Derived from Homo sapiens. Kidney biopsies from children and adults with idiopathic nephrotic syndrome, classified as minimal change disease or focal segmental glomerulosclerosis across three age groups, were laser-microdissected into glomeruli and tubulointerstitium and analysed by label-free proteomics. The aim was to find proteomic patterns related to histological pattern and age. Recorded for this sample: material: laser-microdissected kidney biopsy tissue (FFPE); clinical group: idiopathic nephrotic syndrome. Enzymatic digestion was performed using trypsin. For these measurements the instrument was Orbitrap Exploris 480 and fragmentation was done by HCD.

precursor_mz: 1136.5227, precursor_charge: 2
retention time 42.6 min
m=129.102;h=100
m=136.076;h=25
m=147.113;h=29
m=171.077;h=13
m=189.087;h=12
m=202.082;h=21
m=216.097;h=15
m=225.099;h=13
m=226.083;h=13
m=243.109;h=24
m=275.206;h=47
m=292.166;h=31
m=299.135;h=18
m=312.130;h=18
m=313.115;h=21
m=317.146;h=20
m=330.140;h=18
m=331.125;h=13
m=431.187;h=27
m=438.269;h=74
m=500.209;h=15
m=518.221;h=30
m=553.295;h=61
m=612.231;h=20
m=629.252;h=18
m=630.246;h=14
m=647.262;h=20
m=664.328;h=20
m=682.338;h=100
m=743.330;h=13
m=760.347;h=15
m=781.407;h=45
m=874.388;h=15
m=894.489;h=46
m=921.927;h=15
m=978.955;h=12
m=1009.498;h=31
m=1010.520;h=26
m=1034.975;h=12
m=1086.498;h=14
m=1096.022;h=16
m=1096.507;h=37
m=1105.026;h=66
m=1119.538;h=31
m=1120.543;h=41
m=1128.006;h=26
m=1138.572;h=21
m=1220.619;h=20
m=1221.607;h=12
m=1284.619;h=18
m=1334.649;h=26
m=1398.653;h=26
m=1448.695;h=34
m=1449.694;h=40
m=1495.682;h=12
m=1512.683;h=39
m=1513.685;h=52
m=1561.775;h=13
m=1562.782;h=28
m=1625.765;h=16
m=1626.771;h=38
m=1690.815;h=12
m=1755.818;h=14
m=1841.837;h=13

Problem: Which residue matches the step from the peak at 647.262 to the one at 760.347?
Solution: The residue matching the gap of 113.085 is leucine or isoleucine (L/I), residue mass 113.084.

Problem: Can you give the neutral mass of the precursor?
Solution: 2271.031 Da, where the mass equals 2 times (m/z − 1.00728).

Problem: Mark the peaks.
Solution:
  147.113 y1
  275.206 y2
  438.269 y3
  553.295 y4
  682.338 y5
  781.407 y6
  894.489 y7
  1284.619 y10
  1398.653 y11
  1512.683 y12
  1625.765 y13
  1841.837 y15
  189.087 b2
  317.146 b3
  431.187 b4
  518.221 b5
  647.262 b6
  760.347 b7
  874.388 b8
  129.102 y1-H2O
  664.328 y5-H2O
  1120.543 y9-NH3
  1220.619 y10-CH4SO
  1334.649 y11-CH4SO
  1448.695 y12-CH4SO
  1495.682 y12-NH3
  1561.775 y13-CH4SO
  1690.815 y14-CH4SO
  171.077 b2-H2O
  299.135 b3-H2O
  500.209 b5-H2O
  629.252 b6-H2O
  743.330 b7-NH3
  1128.006 parent-NH3++
  202.082 internal NS
  216.097 internal SQ
  243.109 internal QN
  292.166 internal YK
  312.130 internal SQN-H2O
  313.115 internal NSE-H2O
  330.140 internal SQN
  331.125 internal NSE
  136.076 Imm-Y
  1449.694 y12-CH4SO M+1
  1513.685 y12 M+1

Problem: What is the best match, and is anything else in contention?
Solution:
* TSQNSELNNM[+15.9949]QDLVEDYKK [99%]

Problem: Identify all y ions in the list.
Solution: y1, y2, y3, y4, y5, y6, y7, y10, y11, y12, y13 and y15.

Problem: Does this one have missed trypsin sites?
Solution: 1 (after K18).

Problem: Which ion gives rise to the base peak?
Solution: m/z 682.338: y5, the last 5 residues (EDYKK), charge 1+.

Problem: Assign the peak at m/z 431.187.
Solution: The m/z 431.187 peak is b4, meaning the first 4 residues (TSQN), charge 1+.